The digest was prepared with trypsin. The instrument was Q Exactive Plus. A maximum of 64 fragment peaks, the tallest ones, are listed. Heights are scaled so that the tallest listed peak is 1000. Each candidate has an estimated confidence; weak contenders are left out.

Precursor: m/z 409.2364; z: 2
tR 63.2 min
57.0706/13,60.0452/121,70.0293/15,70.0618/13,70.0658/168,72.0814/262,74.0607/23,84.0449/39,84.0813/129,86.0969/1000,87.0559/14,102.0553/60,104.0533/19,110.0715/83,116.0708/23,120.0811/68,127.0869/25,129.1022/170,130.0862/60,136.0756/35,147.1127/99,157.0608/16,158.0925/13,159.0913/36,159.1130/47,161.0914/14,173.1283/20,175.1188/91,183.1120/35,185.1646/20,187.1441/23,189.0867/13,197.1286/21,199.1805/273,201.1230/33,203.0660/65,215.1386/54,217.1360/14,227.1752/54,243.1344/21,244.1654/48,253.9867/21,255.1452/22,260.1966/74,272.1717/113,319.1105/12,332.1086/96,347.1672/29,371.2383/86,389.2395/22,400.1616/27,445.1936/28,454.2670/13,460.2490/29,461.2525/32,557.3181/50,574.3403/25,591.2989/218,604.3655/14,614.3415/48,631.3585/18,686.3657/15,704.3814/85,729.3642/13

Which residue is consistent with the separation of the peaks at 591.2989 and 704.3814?
The match is leucine or isoleucine (L/I): gap 113.0825, residue mass 113.0841.

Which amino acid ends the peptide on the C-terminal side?
Lysine (K)

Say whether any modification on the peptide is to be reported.
Modifications to report: none.

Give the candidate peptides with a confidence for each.
LLSDELK
Conf.: good, 90%

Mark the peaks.
147.11: y1 | 260.20: y2 | 389.24: y3 | 591.30: y5 | 704.38: y6 | 227.18: b2 | 129.10: y1-H2O | 130.09: y1-NH3 | 686.37: y6-H2O | 199.18: a2 | 173.13: internal-LS-CO | 183.11: internal-LS-H2O | 201.12: internal-LS | 203.07: internal-SD | 215.14: internal-EL-CO | 243.13: internal-EL | 332.11: internal-SDE | 445.19: internal-LSDE | 60.05: S immonium | 84.04: E-H2O immonium | 84.08: K-NH3 immonium | 86.10: L/I immonium | 102.06: E immonium

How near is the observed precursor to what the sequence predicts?
The mass error is -1.3 ppm, as the calculated m/z is 409.2369.

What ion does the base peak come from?
Peak at m/z 86.0969, assigned L/I immonium: the immonium ion of leucine or isoleucine.